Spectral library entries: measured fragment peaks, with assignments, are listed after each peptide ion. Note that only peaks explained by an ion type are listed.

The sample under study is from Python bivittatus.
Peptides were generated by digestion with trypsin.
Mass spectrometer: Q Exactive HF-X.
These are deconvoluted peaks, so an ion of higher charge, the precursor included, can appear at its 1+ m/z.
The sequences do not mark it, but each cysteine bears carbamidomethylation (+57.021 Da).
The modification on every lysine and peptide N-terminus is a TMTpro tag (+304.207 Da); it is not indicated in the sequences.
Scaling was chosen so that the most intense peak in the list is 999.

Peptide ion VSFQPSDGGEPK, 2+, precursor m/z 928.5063
305.21/146 whole tag
376.29/167 a1
404.28/461 b1
451.32/75 y1
491.31/183 b2
543.20/36 internal PSDGGE
548.37/977 y2
610.39/69 a3
620.37/64 b3-H2O
638.38/197 b3
677.41/35 y3
734.44/45 y4
738.45/131 a4
766.44/669 b4
791.46/362 y5
906.48/65 y6
993.51/48 y7
1065.55/247 b7
1072.56/55 y8-H2O
1090.57/634 y8
1179.60/44 b9
1200.62/37 y9-H2O
1201.60/65 y9-NH3
1218.63/33 y9
1280.64/47 a10
1308.64/243 b10
1452.73/130 y11
1856.00/999 parent
Estimated confidence: near certain

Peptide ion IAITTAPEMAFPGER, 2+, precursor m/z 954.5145
120.08/65 Imm-F
175.12/124 y1
305.21/145 whole tag
390.30/129 a1
418.30/269 b1
441.21/75 y4-NH3
458.24/90 y4
489.34/184 b2
602.42/115 b3
703.47/56 b4
804.51/47 b5
807.38/79 y7
857.54/46 b6-H2O
875.55/79 b6
1033.48/143 y9
1104.52/133 y10
1205.56/80 y11
1306.61/184 y12
1419.69/100 y13
1490.73/281 y14
1908.02/999 parent
Estimated confidence: near certain